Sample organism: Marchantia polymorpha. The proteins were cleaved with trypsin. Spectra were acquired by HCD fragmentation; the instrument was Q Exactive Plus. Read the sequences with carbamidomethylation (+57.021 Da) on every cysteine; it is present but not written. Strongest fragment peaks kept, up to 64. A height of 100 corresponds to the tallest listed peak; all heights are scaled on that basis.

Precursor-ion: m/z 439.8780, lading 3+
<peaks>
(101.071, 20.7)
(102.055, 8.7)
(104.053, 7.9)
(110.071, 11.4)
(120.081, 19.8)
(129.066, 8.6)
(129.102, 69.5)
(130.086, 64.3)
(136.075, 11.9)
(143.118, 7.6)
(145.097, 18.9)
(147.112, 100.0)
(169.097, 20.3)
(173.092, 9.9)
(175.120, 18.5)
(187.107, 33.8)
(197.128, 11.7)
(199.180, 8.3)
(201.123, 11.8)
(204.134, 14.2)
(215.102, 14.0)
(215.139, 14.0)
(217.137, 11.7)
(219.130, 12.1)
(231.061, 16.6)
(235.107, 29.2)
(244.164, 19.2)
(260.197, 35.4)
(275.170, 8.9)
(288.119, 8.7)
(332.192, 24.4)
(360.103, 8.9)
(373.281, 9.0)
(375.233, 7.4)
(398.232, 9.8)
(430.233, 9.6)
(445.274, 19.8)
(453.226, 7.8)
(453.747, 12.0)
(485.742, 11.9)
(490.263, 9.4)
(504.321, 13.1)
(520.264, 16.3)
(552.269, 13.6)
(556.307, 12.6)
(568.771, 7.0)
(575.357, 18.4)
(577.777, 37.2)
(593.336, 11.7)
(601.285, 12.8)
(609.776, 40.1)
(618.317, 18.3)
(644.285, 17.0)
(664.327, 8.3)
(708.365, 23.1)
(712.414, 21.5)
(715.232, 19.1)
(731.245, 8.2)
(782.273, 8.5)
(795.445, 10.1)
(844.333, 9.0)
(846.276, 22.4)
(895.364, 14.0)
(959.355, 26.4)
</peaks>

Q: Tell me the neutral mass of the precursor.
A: 1316.612 Da = 3 × (m/z − 1.00728).

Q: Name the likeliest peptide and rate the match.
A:
* VDDEM(ox)HAMLIK [99%]

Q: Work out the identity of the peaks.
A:
ion	m/z
y(1)	147.112
y(2)	260.197
y(3)	373.281
y(4)	504.321
y(5)	575.357
y(6)	712.414
y(7)++	430.233
y(9)++	552.269
y(10)++	609.776
b(2)	215.102
y(1)-H2O	129.102
y(1)-NH3	130.086
y(7)-CH4SO++	398.232
y(8)-H2O++	485.742
y(9)-CH4SO++	520.264
y(10)-CH4SO++	577.777
a(2)	187.107
int. DDE	360.103
int. HAML	453.226
imm. E	102.055
imm. M	104.053
imm. H	110.071

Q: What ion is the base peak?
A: m/z 147.112 = y(1); the last residue (K), charge 1+.

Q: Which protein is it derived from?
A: Large ribosomal subunit protein uL3c (AXG93_4491s1200, A0A176WQE3), residues 326 to 336 (not unique: other genes encoding it, 1).